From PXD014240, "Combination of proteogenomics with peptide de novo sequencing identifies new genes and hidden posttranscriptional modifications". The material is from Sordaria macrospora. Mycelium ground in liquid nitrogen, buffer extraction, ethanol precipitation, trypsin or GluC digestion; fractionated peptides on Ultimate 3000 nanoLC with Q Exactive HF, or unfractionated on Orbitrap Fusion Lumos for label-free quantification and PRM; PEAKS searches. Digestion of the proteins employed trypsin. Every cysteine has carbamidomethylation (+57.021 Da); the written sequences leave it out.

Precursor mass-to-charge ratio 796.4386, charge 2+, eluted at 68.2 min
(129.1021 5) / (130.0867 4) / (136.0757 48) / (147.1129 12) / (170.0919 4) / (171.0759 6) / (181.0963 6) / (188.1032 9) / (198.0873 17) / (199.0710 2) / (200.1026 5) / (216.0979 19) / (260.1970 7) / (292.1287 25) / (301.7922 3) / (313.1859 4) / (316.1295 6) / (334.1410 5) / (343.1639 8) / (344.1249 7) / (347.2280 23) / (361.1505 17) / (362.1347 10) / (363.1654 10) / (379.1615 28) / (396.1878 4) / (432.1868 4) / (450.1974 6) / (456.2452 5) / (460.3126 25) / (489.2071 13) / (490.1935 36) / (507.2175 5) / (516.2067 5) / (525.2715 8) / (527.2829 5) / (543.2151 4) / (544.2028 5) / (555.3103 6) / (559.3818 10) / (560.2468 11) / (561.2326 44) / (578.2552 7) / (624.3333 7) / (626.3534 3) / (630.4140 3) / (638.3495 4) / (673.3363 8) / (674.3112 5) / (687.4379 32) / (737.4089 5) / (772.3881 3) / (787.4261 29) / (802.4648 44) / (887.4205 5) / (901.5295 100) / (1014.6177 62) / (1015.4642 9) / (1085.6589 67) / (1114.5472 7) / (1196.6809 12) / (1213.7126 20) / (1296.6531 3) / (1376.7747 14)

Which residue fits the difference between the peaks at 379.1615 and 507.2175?
Gap 128.0560: glutamine (Q), residue mass 128.0586.

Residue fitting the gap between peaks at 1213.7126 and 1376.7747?
The gap comes to 163.0621. The residue that fits is tyrosine (Y), residue mass 163.0633.

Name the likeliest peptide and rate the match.
QSYQAIVDGAVLSIK
Confidence: very high, 99%

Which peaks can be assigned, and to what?
129.10 (y1-H2O) | 130.09 (y1-NH3) | 136.08 (Y immonium) | 147.11 (y1) | 188.10 (a2) | 198.09 (b2-H2O) | 199.07 (b2-NH3) | 200.10 (internal QA) | 216.10 (b2) | 260.20 (y2) | 292.13 (internal YQ) | 313.19 (internal QAI) | 347.23 (y3) | 361.15 (b3-H2O) | 362.13 (b3-NH3) | 363.17 (internal YQA) | 379.16 (b3) | 450.20 (internal SYQA) | 460.31 (y4) | 489.21 (b4-H2O) | 490.19 (b4-NH3) | 507.22 (b4) | 559.38 (y5) | 560.25 (b5-H2O) | 561.23 (b5-NH3) | 578.26 (b5) | 630.41 (y6) | 673.34 (b6-H2O) | 674.31 (b6-NH3) | 687.44 (y7) | 772.39 (b7-H2O) | 787.43 (prec-H2O++) | 802.46 (y8) | 887.42 (b8-H2O) | 901.53 (y9) | 1014.62 (y10) | 1085.66 (y11) | 1114.55 (b11-H2O) | 1196.68 (y12-NH3) | 1213.71 (y12) | 1376.77 (y13)

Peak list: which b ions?
b2, b3, b4 and b5.